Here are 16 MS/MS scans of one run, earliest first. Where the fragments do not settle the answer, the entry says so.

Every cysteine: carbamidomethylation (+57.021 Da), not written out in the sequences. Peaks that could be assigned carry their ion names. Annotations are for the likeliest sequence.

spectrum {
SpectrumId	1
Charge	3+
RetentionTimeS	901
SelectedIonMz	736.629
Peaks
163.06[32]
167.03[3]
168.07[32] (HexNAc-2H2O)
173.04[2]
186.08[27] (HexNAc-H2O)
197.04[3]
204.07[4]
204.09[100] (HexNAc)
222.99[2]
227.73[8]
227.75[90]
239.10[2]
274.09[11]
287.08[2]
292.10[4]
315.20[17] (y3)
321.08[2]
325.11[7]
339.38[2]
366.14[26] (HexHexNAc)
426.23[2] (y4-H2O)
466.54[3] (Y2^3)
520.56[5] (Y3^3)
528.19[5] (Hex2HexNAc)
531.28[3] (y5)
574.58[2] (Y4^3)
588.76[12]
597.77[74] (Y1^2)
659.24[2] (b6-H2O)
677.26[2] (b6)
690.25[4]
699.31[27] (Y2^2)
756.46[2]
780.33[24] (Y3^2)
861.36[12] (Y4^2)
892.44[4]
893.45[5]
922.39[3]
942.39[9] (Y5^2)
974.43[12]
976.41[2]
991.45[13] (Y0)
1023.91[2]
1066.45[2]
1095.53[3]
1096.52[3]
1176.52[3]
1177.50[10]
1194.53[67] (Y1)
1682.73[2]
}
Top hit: QSNMSEPAK carrying about 1216 Da of N-glycan of unsettled composition (good, 90%)

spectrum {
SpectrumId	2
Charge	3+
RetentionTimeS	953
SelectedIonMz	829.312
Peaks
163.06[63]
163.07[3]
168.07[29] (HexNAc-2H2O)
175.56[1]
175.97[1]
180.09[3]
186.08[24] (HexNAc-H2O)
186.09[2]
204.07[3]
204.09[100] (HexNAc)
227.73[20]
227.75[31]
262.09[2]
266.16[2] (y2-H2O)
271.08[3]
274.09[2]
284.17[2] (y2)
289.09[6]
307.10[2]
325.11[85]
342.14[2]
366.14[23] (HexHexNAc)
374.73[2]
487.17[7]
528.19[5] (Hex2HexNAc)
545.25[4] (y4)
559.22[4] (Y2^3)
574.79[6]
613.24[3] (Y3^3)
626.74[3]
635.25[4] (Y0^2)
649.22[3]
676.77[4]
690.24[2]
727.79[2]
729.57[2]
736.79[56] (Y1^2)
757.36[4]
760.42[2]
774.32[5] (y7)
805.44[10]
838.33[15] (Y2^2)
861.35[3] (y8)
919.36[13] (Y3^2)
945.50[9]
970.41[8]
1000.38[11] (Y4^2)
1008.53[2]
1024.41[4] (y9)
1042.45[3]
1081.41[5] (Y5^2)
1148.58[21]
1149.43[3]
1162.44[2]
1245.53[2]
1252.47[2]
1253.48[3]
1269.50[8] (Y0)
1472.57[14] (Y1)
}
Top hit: MN[Glycan:HexNAc2Hex5]YSGGDTCHK (good, 90%)

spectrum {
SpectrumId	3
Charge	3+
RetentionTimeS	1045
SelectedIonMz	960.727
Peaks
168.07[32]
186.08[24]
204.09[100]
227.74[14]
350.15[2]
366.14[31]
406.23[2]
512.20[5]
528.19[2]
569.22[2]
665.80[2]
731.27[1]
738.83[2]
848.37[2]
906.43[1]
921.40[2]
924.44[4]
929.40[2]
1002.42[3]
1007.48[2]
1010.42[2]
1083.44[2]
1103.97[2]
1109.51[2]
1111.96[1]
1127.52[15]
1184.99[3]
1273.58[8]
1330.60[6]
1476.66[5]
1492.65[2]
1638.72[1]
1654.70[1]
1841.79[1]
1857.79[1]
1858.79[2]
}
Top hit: no confident match

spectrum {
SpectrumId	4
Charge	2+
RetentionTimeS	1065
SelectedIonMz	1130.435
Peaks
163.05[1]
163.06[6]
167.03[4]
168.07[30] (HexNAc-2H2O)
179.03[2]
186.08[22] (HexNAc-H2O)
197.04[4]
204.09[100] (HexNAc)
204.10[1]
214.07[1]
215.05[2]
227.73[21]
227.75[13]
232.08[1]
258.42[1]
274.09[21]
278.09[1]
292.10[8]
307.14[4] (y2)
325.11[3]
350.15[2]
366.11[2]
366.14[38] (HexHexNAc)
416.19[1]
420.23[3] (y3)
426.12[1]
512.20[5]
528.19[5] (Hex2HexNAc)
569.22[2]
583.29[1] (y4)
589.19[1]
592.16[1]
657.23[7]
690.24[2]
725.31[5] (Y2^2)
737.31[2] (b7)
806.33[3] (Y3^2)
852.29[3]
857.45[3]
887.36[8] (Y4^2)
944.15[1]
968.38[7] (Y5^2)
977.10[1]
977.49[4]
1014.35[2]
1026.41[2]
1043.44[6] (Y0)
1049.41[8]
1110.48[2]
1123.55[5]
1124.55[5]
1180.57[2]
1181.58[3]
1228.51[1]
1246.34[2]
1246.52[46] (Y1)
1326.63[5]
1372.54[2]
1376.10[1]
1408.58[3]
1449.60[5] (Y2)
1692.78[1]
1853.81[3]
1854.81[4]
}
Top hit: SDNGSYICK with an N-glycan of about 1216 Da, composition not settled (good, 90%)

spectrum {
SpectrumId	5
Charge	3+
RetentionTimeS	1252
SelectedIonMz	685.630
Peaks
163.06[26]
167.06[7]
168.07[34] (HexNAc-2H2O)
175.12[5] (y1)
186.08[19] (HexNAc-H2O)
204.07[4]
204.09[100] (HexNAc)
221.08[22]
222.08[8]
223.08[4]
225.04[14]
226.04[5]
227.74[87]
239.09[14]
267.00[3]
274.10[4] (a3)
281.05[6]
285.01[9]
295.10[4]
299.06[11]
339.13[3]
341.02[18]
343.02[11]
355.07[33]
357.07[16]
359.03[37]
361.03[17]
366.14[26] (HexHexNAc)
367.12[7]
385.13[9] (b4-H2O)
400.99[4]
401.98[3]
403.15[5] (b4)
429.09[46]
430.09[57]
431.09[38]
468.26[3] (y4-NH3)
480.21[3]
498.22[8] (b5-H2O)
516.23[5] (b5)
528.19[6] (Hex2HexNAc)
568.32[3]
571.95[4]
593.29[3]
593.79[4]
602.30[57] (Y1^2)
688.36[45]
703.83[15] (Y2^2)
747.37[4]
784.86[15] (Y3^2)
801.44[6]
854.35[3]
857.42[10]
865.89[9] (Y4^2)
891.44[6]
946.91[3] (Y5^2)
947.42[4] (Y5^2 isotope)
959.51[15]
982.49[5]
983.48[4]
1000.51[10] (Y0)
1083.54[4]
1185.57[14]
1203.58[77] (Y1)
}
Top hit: EDGTLPVN[Glycan:HexNAc2Hex4]R (good, 90%)

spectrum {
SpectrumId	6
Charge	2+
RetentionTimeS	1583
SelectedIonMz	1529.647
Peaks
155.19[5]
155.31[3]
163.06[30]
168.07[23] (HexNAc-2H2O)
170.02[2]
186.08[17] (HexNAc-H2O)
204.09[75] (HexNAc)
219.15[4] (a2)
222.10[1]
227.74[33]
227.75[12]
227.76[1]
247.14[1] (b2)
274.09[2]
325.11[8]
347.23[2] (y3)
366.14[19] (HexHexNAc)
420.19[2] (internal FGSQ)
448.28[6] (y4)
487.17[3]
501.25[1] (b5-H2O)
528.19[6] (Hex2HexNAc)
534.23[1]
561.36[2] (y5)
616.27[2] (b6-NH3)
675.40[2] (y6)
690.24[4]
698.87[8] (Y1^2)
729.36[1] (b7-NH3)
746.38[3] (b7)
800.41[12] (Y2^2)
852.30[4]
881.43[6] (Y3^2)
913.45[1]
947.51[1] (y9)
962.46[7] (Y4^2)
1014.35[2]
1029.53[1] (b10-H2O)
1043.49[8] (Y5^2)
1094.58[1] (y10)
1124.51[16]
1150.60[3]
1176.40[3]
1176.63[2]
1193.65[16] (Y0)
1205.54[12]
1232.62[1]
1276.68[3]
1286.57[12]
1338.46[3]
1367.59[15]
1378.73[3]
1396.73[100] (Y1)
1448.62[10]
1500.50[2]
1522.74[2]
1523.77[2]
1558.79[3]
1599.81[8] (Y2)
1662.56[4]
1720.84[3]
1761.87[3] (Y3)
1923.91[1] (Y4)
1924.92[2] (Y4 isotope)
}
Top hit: VFGSQN[Glycan:HexNAc2Hex9]LTTVK (good, 90%)

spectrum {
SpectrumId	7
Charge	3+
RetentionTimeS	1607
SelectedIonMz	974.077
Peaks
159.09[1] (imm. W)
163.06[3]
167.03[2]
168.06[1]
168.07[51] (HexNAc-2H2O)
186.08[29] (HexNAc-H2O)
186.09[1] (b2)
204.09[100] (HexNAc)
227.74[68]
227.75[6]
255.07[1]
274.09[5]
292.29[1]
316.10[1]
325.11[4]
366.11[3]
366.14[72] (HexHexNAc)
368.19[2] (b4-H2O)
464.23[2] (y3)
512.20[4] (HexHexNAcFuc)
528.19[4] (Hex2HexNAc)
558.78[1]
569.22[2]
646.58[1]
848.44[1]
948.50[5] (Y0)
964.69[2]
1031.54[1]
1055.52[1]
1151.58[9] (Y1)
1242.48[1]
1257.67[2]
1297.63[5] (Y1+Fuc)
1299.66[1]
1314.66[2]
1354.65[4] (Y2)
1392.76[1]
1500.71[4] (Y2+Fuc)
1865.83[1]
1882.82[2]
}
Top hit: N[Glycan:HexNAc5Hex5Fuc1]ATVVWMK (good, 90%)

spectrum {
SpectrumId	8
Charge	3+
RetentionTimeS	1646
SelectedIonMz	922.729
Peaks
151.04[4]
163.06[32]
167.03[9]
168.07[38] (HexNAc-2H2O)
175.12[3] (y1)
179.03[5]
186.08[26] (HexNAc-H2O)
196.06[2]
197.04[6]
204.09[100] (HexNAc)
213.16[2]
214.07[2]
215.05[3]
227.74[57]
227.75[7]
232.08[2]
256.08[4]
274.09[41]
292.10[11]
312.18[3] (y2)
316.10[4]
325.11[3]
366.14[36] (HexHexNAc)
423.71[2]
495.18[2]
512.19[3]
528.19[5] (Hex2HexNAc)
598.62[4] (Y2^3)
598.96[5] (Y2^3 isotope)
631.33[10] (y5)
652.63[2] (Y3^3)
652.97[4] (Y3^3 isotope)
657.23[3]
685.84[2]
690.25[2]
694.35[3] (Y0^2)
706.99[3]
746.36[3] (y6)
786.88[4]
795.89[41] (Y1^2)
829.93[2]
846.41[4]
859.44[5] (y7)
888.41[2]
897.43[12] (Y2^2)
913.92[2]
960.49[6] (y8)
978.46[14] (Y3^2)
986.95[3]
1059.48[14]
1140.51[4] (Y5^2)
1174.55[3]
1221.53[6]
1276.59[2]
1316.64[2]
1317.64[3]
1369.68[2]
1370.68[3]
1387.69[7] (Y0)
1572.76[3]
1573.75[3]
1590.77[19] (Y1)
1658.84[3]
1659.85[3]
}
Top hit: EANLTLDGYVHR with an N-glycan of about 1378 Da, composition not settled (good, 90%)

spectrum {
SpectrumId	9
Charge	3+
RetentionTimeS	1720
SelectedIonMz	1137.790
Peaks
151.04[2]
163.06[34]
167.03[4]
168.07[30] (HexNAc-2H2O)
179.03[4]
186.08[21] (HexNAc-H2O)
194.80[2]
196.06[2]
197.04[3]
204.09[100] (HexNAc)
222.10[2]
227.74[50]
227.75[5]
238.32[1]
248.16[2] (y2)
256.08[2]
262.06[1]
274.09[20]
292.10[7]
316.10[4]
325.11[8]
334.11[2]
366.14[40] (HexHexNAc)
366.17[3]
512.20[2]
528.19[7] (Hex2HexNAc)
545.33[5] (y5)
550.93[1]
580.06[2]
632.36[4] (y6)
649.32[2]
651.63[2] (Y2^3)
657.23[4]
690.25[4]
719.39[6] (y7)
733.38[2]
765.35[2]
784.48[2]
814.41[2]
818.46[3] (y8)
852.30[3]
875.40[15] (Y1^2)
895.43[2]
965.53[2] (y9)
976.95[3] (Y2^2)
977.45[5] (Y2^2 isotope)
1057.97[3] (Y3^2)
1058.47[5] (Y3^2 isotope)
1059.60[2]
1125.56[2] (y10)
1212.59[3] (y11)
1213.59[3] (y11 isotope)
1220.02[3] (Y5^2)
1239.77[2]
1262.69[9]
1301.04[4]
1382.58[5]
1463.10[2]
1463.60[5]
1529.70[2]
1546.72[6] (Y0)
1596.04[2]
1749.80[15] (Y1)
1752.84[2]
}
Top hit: GNYSCFVSSPSITK carrying about 1865 Da of N-glycan of unsettled composition (good, 90%)

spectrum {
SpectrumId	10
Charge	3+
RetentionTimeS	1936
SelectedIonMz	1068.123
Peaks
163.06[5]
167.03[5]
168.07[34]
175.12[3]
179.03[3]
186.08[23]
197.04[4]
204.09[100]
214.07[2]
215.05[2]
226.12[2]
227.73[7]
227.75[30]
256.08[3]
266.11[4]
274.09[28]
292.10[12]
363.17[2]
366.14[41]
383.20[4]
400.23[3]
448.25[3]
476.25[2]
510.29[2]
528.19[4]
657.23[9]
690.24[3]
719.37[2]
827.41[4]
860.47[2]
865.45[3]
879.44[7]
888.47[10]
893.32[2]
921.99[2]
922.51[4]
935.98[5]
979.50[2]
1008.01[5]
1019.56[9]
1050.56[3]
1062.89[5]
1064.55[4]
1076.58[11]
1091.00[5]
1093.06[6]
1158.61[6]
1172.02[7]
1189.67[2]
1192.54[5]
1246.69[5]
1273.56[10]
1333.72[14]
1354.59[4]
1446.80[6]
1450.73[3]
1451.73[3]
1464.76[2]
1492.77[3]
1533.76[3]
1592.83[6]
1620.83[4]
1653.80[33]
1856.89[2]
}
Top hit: no reliable match

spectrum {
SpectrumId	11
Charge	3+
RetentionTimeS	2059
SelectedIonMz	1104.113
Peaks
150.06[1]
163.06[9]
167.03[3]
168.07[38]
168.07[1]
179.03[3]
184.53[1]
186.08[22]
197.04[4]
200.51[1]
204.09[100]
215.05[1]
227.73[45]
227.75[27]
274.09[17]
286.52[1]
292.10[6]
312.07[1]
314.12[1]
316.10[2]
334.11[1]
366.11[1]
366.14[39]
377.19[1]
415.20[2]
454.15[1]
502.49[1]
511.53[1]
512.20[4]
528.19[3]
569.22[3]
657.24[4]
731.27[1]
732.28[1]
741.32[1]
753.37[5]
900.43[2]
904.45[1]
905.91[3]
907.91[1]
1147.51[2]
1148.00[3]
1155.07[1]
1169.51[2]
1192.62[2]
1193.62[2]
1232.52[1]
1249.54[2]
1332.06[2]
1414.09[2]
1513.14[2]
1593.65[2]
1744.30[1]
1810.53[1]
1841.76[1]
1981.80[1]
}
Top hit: unidentified

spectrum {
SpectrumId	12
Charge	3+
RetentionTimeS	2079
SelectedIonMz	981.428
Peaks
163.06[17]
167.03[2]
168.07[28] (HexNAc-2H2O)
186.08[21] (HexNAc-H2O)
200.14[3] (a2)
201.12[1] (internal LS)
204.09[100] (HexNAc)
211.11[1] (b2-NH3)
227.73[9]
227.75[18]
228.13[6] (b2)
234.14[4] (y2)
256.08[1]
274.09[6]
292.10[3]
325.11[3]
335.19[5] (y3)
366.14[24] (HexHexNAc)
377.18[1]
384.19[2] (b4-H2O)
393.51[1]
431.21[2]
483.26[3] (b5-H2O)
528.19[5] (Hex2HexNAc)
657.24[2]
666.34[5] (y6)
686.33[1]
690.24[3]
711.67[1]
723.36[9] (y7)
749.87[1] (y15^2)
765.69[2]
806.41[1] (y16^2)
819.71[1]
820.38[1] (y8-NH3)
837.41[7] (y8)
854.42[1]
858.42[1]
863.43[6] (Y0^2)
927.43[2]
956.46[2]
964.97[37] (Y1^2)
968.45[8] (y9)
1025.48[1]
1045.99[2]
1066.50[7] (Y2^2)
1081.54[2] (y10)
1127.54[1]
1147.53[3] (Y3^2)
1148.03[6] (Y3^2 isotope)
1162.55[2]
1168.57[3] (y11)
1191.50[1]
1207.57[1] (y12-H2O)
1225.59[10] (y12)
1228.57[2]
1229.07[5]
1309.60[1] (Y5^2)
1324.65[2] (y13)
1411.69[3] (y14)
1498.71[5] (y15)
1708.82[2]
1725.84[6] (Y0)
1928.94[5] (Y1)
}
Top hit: NLSSVGSLMNGPSFTSK plus an N-glycan near 1216 Da; its composition is open (good, 90%)

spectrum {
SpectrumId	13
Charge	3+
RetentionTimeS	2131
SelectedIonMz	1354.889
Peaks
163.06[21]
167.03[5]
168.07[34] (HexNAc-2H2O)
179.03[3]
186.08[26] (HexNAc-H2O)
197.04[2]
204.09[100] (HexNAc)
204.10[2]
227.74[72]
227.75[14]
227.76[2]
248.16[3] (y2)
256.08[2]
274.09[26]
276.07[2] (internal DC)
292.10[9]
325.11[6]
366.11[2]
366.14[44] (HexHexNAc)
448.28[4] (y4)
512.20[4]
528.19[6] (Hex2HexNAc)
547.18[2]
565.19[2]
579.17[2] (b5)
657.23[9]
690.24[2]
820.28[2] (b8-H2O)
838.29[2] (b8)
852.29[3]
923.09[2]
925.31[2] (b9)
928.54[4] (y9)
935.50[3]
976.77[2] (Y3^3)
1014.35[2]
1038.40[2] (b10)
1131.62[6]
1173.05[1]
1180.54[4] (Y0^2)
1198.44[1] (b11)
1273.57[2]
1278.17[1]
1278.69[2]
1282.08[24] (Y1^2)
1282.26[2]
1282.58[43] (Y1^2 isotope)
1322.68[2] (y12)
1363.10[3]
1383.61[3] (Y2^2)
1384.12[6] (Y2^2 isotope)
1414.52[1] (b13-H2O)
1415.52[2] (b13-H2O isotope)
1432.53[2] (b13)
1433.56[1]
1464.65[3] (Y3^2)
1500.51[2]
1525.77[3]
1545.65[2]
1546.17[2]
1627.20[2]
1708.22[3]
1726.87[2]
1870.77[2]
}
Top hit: TDCDSSTASLCSFPVANVSLTK plus an N-glycan near 1703 Da; its composition is open (good, 90%)

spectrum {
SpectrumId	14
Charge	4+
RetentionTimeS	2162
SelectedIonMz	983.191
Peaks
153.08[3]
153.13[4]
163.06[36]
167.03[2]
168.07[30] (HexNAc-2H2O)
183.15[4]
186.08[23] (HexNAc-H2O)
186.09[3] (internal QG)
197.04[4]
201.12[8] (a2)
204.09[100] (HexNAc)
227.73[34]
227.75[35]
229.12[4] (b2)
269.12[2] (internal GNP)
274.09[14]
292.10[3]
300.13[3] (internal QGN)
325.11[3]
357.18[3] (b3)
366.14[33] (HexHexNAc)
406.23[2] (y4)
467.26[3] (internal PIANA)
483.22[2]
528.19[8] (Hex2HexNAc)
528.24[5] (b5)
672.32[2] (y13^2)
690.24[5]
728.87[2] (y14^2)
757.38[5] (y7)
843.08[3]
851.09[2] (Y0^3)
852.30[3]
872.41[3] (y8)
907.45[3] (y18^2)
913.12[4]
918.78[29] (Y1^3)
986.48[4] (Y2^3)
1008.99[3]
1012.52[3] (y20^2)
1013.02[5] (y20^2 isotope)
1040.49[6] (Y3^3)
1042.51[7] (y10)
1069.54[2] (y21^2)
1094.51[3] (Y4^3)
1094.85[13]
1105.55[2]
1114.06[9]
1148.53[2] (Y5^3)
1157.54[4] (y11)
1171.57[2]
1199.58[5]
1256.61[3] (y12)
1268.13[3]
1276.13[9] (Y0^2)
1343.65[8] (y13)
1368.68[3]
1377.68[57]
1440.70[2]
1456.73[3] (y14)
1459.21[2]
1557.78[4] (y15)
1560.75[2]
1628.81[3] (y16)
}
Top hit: DLQGNPIANATISVDGIDHDVTSAK, glycosylated (about 1378 Da of glycan, composition uncertain) (good, 90%)

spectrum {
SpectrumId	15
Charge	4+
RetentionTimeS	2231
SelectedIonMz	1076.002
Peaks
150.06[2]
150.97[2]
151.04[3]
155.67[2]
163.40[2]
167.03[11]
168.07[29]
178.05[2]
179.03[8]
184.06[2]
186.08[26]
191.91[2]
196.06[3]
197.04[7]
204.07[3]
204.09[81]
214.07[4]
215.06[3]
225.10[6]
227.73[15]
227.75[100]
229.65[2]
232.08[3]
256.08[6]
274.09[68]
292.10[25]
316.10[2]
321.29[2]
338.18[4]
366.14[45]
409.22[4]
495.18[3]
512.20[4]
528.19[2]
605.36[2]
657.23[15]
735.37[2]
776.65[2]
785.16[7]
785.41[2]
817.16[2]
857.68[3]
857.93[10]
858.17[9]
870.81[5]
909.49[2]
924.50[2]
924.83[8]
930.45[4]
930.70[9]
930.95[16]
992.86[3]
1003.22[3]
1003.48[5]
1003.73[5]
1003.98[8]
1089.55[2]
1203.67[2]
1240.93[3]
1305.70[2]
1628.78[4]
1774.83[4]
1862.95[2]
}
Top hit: unassigned

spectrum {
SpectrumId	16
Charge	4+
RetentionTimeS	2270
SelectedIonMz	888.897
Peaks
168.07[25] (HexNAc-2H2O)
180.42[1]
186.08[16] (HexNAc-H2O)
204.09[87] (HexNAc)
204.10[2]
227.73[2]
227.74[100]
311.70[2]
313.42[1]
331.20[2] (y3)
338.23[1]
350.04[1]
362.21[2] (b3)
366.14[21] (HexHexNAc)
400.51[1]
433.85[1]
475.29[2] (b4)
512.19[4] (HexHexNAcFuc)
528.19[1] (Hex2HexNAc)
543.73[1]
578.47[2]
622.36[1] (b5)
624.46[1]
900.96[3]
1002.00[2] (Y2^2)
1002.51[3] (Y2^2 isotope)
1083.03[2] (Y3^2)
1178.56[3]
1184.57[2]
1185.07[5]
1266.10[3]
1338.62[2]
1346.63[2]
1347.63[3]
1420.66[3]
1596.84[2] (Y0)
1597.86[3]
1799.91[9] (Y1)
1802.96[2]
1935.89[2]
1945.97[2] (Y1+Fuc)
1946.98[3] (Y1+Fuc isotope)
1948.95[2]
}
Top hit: TLFLFPNQTGFPSK, glycosylated (about 1956 Da of glycan, composition uncertain) (good, 90%)

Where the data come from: Peptides were generated by digestion with trypsin. Fragmentation mode: HCD.